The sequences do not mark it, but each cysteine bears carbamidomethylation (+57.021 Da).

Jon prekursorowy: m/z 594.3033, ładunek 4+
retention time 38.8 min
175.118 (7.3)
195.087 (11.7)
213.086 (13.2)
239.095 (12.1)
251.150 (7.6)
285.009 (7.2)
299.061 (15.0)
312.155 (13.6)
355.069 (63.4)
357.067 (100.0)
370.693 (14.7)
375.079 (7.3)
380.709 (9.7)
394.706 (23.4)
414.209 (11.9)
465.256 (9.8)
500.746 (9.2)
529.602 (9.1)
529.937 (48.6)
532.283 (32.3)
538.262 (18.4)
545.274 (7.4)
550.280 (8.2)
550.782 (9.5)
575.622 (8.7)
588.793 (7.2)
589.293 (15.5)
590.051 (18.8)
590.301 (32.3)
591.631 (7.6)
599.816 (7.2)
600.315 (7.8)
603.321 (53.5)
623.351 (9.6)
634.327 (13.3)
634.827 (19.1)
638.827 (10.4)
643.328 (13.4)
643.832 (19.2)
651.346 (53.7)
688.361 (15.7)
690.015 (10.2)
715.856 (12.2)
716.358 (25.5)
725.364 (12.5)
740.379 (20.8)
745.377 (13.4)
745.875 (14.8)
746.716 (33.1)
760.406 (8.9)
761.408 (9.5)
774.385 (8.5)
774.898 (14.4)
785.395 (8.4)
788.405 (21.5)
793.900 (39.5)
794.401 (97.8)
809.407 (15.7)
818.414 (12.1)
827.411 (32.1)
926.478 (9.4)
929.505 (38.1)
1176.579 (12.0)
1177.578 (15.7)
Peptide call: HGITELHPDVVSYVSHATQQR (prob. 0.99)
Mods: none; Molecular formula: C103H160N32O33; Mass error: +0.6 ppm; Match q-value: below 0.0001; Species: Homo sapiens; Order not fixed by the main ion series: H1-G2, I3-E5, T18-Q20
Peak annotations: 175.118 [y1], 195.087 [b2], 213.086 [int(PD)], 251.150 [int(LH)], 312.155 [int(PDV)], 370.693 [y6++], 394.706 [b7++], 414.209 [y7++], 500.746 [b9++], 529.602 [y14+++], 532.283 [y4], 538.262 [b5], 545.274 [y9++], 550.280 [b10++], 550.782 [b10++ M+1], 588.793 [y10++], 590.051 [p-NH3++++], 590.301 [p-NH3++++ M+1], 599.816 [b11++], 600.315 [b11++ M+1], 603.321 [y5], 623.351 [a6], 634.327 [b12-H2O++], 634.827 [b12-H2O++ M+1], 643.328 [b12++], 643.832 [b12++ M+1], 651.346 [b6], 715.856 [b13-H2O++], 740.379 [y6], 745.377 [y13++], 745.875 [y13++ M+1], 760.406 [a7], 788.405 [b7], 793.900 [y14++], 809.407 [y7-H2O], 827.411 [y7], 926.478 [y8], 1176.579 [y10], 1177.578 [y10 M+1]

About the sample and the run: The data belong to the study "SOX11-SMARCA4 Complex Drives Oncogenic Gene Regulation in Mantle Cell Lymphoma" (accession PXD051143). This sample is of Homo sapiens origin. Sample conditions: strain: JVM2; material: nuclear protein extract; genotype: BioID2 only (control); treatment: doxycycline 0.1 ug/mL and biotin 50 uM; time: 24 h; extract: streptavidin pull-down of biotinylated proteins. Protease for the digest: trypsin. Fragmentation by HCD; spectra measured on Orbitrap Fusion Lumos.